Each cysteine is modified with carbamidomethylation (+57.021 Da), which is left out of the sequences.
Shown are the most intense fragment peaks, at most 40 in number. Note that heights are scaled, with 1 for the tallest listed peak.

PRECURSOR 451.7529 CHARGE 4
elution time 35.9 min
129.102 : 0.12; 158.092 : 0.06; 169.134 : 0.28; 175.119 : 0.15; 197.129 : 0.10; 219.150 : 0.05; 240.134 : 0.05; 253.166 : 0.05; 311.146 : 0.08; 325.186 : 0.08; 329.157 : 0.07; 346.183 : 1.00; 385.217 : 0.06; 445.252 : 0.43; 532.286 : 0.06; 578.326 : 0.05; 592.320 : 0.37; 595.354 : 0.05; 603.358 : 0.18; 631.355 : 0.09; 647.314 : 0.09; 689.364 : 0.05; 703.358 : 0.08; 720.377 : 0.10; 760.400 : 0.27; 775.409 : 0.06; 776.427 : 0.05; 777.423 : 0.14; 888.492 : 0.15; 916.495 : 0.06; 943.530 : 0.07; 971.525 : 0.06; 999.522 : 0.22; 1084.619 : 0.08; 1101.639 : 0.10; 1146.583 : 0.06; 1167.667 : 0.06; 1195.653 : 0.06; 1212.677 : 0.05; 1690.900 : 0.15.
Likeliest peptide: IDRFVEKPVQFVGNR
Chance of being right: 0.99
Modifications: none | Intensity explained: 74% | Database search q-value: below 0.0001 | Source protein: Mannose-1-phosphate guanyltransferase (SMACR_07928, A0A8S8ZBS7) | Location: 157-171 | Precursor neutral mass: 1802.982 Da | Stretches of unproven order: D2-R3, P8-V9, G13-N14
Peaks accounted for:
158.09  y1-NH3
169.13  int PV-CO
175.12  y1
197.13  int PV
325.19  int PVQ
329.16  y3-NH3
346.18  y3
385.22  b3
445.25  y4
532.29  b4
592.32  y5
603.36  a5
631.36  b5
703.36  y6-NH3
720.38  y6
760.40  b6
888.49  b7
916.50  y8
1084.62  b9
1195.65  b10-NH3
1212.68  b10
1690.90  y14

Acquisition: The sample was obtained from Sordaria macrospora. Sample details: strain: R19027 (wild type); genotype: wild type; genome: PRJNA391581; material: mycelium; time: 7 days; medium: BMM liquid medium; method: trypsin digestion, pH 8. Digestion protease: trypsin.